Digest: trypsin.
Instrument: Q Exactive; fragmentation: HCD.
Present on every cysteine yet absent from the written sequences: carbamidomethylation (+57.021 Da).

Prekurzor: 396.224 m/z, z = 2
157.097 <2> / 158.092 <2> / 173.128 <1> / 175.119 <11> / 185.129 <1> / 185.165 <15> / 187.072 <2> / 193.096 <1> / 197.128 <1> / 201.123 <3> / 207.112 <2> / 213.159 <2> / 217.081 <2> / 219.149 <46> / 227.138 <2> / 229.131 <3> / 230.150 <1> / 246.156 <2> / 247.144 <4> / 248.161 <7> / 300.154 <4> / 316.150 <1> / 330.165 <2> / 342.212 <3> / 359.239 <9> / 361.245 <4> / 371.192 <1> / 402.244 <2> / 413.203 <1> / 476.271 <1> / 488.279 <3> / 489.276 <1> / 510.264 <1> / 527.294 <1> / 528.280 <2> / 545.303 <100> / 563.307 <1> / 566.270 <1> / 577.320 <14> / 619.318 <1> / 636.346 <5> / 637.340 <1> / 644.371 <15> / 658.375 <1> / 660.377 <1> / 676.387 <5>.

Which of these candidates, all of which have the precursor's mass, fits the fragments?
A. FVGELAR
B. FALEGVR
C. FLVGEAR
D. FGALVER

A, which is FVGELAR.

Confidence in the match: 99%
Ions assigned:
175.12	y1
246.16	y2
359.24	y3
488.28	y4
545.30	y5
644.37	y6
247.14	b2
158.09	y1-NH3
342.21	y3-NH3
527.29	y5-H2O
229.13	b2-H2O
528.28	b5-H2O
219.15	a2
157.10	VG internal
185.13	LA internal
187.07	GE internal
300.15	GEL internal
371.19	GELA internal